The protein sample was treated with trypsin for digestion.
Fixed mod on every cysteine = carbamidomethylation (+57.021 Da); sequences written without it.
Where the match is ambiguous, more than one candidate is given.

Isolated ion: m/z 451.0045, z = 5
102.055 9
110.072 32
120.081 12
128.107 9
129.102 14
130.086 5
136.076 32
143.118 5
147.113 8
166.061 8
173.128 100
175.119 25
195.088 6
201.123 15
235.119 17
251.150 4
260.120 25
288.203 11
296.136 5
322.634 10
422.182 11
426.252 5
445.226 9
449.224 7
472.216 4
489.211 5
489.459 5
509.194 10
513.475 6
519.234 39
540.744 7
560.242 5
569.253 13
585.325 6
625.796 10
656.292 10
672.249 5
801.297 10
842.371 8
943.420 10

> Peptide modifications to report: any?
Modifications to report: none.

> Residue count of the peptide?
Residues: 18.

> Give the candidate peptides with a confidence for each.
{"SIPHNCYEIGHTWHPSCR": "confident, 99%"}

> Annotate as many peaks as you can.
ion	m/z
imm E	102.055
imm H	110.072
imm Y	136.076
a2	173.128
y1	175.119
int(GH)	195.088
b2	201.123
int(PH)	235.119
y4++	260.120
int(GHT)	296.136
y3	422.182
y7++	472.216
int(PHNC)	509.194
y4	519.234
y8++	540.744
y9++	569.253
y10++	625.796
y5	656.292
int(PHNCYE)	801.297
y6	842.371
y7	943.420

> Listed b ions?
b2.

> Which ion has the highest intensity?
mz=173.128; ion=a2; description=the first 2 residues (SI), charge 1+, minus CO

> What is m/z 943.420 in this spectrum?
Assignment for m/z 943.420: y7, i.e. the last 7 residues (TWHPSCR), charge 1+.